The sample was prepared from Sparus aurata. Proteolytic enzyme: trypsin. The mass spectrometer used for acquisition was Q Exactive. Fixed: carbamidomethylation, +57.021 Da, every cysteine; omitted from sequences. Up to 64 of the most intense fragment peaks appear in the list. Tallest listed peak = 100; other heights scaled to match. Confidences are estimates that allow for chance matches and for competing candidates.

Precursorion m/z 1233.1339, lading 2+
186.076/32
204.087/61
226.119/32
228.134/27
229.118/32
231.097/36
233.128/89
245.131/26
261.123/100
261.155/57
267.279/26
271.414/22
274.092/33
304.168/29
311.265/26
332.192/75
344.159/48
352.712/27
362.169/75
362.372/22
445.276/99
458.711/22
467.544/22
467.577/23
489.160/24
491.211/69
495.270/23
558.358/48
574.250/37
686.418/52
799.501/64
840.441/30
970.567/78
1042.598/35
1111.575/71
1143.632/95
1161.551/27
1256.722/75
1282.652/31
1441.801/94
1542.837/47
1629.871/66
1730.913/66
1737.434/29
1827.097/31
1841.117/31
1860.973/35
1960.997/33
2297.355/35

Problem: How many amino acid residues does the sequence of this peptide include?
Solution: Length: 22 residues.

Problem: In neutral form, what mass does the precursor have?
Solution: Neutral mass: 2464.253 Da; formula: (m/z − 1.00728) × 2.

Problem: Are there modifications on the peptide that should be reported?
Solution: No reportable modification.

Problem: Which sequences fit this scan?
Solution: LMPYTETSTGQLTQDLQLLANK
Confidence: confident, 99%

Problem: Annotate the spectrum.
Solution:
261.155  y2
332.192  y3
445.276  y4
558.358  y5
686.418  y6
799.501  y7
1042.598  y9
1143.632  y10
1256.722  y11
1441.801  y13
1542.837  y14
1629.871  y15
1730.913  y16
1960.997  y18
245.131  b2
229.118  internal-DL
231.097  internal-TE
233.128  internal-PY-CO
261.123  internal-PY
344.159  internal-PYT-H2O
362.169  internal-PYT
491.211  internal-PYTE

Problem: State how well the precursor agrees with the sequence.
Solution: A theoretical m/z of 1233.1332 puts the error at +0.5 ppm.

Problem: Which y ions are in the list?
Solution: y2, y3, y4, y5, y6, y7, y9, y10, y11, y13, y14, y15, y16 and y18.

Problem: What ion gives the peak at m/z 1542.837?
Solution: m/z 1542.837: y14, the last 14 residues (TGQLTQDLQLLANK), charge 1+.